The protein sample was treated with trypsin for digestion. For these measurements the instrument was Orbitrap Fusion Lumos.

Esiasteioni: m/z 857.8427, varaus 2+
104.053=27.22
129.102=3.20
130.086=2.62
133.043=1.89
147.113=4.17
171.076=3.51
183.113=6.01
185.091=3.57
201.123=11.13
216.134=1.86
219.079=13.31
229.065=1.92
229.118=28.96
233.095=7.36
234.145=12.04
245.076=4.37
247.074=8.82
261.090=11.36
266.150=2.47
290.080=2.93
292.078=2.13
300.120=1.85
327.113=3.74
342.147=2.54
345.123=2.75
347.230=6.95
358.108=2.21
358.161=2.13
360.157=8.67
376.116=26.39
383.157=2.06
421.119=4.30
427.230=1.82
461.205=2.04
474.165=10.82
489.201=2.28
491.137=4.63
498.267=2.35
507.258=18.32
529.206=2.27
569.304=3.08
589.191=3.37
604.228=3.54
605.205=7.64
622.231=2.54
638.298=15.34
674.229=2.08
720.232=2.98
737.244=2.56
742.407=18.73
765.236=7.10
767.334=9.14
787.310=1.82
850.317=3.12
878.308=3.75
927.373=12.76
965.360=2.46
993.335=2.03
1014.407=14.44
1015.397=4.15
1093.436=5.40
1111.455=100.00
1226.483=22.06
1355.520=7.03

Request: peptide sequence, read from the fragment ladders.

The precursor's neutral mass is 1713.671 Da, given m/z 857.8427 and charge 2+.

Reading the y ions from the C-terminus, with water plus a proton (19.018) as the start:
y1 147.113: +128.095 = K
y2 234.145: +87.032 = S
y3 347.230: +113.085 = L/I
y4 507.258: +160.028 = C(+57.02)
y5 638.298: +131.040 = M
y6 767.334: +129.036 = E
y7 927.373: +160.039 = C(+57.02)
y8 1014.407: +87.034 = S
y9 1111.455: +97.048 = P
y10 1226.483: +115.028 = D
y11 1355.520: +129.037 = E
The last y ion falls 359.16 short of MH+, which corresponds to a gap, not read here

b ladder, read from the N-terminal end, beginning with a proton (1.007):
b2 229.118: +228.111 = a gap that may be D + L/I, or E + V, or M + P (this step gives no order)
b3 360.157: +131.039 = M
b4 489.201: +129.044 = E
b5 604.228: +115.027 = D

The steps fix (228.111 Da)MEDPSC[Carbamidomethyl]EMC[Carbamidomethyl]LSK, where a mass stands for residues that they leave open. Mass does not tell L from I, so L stands for either.

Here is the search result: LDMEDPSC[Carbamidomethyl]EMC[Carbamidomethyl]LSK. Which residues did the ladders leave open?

Gap 228.111 -> LD (228.111)
Total: 1713.672 Da calculated, 1713.671 Da from the precursor.

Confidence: 99%
Matched peaks:
104.053 Imm-M
129.102 y1-H2O
130.086 y1-NH3
133.043 Imm-C(cam)
147.113 y1
185.091 internal-PS
201.123 a2
216.134 y2-H2O
219.079 internal-DM-CO
229.118 b2
233.095 internal-ME-CO
234.145 y2
245.076 internal-ED
247.074 internal-DM
261.090 internal-ME
290.080 internal-C[Carbamidomethyl]E
292.078 internal-MC[Carbamidomethyl]
300.120 internal-DPS
327.113 internal-PSC[Carbamidomethyl]-H2O
342.147 b3-H2O
345.123 internal-PSC[Carbamidomethyl]
347.230 y3
358.108 internal-DME-H2O
360.157 b3
376.116 internal-DME
421.119 internal-C[Carbamidomethyl]EM
461.205 a4
474.165 internal-PSC[Carbamidomethyl]E
489.201 b4
507.258 y4
604.228 b5
605.205 internal-PSC[Carbamidomethyl]EM
638.298 y5
765.236 internal-PSC[Carbamidomethyl]EMC[Carbamidomethyl]
767.334 y6
927.373 y7
1014.407 y8
1111.455 y9
1226.483 y10
1355.520 y11